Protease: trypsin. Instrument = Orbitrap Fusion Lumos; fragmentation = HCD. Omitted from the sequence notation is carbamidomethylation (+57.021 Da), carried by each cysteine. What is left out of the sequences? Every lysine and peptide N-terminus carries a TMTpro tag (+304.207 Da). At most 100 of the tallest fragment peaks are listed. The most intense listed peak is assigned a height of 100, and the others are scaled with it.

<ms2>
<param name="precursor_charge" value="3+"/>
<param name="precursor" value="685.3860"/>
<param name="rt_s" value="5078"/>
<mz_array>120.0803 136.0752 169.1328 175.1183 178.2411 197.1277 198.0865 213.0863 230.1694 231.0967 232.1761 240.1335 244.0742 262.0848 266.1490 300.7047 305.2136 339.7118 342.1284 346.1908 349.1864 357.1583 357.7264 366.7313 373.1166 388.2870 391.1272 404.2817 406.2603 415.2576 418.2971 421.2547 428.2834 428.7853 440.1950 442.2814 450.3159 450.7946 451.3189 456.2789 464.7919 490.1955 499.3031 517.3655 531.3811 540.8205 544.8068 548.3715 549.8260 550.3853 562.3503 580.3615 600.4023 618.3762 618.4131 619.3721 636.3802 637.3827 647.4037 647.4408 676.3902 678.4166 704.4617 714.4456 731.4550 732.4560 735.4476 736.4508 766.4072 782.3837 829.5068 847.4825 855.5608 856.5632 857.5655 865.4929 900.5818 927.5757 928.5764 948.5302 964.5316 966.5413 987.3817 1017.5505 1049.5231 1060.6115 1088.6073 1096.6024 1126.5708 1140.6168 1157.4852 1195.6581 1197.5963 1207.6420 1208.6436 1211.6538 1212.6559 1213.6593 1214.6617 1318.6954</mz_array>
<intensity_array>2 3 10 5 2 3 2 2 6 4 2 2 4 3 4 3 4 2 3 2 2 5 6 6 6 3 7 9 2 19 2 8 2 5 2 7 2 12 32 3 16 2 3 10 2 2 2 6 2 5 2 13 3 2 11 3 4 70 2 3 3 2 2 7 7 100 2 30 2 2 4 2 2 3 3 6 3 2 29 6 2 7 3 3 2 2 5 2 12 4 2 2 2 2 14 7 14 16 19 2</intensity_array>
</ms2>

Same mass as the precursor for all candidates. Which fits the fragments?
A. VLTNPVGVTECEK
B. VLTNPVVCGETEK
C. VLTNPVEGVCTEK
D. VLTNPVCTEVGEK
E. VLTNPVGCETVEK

D
Per candidate, the matched b and y ions number 9 for A, 9 for B, 9 for C, 15 for D and 9 for E.

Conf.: 99%
Assignments: 451.3189 (y1 +K), 580.3615 (y2 +E), 637.3827 (y3 +G), 736.4508 (y4 +V), 865.4929 (y5 +E), 966.5413 (y6 +T), 1126.5708 (y7 +C), 404.2817 (b1 +V), 517.3655 (b2 +L), 618.4131 (b3 +T), 732.4560 (b4 +N), 829.5068 (b5 +P), 928.5764 (b6 +V), 1088.6073 (b7 +C), 1318.6954 (b9 +TE), 562.3503 (y2-H2O), 619.3721 (y3-H2O), 847.4825 (y5-H2O), 948.5302 (y6-H2O), 600.4023 (b3-H2O), 714.4456 (b4-H2O), 704.4617 (a4), 900.5818 (a6), 1060.6115 (a7), 169.1328 (int(PV-CO)), 197.1277 (int(PV)), 213.0863 (int(TE-H2O)), 231.0967 (int(TE)), 244.0742 (int(CT-H2O)), 262.0848 (int(CT)), 357.1583 (int(PVC)), 373.1166 (int(CTE-H2O)), 391.1272 (int(CTE)), 490.1955 (int(VCTE)), 305.2136 (cleaved tag)